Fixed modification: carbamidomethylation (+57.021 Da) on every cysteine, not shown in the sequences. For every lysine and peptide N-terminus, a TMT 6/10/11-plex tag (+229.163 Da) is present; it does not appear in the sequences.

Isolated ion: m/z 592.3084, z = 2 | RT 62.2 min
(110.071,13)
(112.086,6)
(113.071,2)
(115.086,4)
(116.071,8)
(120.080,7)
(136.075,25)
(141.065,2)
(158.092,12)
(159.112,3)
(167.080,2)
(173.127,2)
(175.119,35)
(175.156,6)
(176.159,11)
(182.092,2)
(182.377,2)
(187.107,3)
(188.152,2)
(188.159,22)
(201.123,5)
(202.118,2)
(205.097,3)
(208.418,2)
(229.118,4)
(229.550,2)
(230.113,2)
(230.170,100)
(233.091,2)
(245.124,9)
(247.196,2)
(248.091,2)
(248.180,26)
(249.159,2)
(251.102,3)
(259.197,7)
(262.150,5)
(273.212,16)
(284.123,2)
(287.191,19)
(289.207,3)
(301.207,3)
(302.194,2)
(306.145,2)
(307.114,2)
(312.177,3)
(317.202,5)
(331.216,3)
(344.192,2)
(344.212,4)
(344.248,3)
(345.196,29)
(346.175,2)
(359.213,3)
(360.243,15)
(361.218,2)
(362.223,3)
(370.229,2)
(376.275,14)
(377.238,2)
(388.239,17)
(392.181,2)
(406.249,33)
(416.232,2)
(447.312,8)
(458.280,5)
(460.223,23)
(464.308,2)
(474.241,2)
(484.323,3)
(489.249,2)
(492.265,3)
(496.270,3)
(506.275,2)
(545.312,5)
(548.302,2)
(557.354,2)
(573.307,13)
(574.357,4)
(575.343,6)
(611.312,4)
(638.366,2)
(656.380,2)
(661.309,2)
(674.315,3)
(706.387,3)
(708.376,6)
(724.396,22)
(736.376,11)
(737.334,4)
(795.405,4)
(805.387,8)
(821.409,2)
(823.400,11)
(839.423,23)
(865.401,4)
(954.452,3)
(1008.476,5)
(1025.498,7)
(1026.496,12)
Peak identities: cleaved tag 230.170, y1 175.119, b1 345.196, imm Y 136.075, y7 839.423, b2 460.223, y6 724.396, b3 573.307, y1-NH3 158.092, b4 736.376, b5 823.400, y2-NH3 245.124, b5-H2O 805.387, imm R-NH3 112.086, a4 708.376, a1 317.202, y2 262.150, a3 545.312, a5 795.405, y5 611.312, y6-H2O 706.387, y3-NH3 344.192, y7-H2O 821.409, y3 361.218, int DIY 392.181
Peptide: N(+0.98)DIYSVSR
Posterior probability: 90%
Modifications: deamidation on N1; Elemental formula: C48[13C]4H83N12[15N]O18; Monoisotopic mass: 1182.6084 Da; Protein match: ATP-dependent RNA helicase SUPV3L1, mitochondrial (SUPV3L1, Q8IYB8); Taxon: Homo sapiens

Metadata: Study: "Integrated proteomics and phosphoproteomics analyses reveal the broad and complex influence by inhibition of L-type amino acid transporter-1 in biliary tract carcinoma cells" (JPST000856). In terms of species, the sample is from Homo sapiens. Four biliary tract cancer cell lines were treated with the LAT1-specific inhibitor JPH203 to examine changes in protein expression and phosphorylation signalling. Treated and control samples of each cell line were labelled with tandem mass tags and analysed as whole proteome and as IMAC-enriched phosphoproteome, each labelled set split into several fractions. Sample conditions: strain: KKU-100; material: biliary tract cancer cells; extract: whole proteome. Digested with trypsin. Acquired on Q Exactive.